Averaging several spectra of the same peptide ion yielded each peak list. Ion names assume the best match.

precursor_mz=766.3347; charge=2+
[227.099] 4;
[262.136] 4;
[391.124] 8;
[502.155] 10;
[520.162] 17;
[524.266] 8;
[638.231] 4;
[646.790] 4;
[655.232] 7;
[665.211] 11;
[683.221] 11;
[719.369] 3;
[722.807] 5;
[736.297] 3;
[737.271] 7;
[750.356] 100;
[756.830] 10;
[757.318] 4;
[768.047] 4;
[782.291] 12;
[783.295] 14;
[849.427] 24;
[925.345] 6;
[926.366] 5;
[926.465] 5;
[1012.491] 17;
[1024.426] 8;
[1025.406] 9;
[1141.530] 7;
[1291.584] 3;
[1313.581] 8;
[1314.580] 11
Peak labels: y2 +DK (262.136), y4 +YV (524.266), y6 +PE (750.356), y7 +V (849.427), y8 +Y (1012.491), y9 +E (1141.530), y11 +GD (1313.581), y12²⁺ +M (722.807), b4 (391.124), b5 +E (520.162), b6 +Y (683.221), b7 +V (782.291), b5-H2O (502.155), b6-H2O (665.211), a6 (655.232), prec-H2O²⁺ (757.318), int(PE) (227.099), y11 iso1 (1314.580)
Candidate: SMGDEYVPEYVDK
How sure: secure, 99%
Other contenders: none
Modified residues: none
Monoisotopic mass: 1530.6548 Da
Intensity explained: 76%
Backbone bonds with an ion: 8 of 12

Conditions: Organism of origin: Zea mays. These are CID spectra.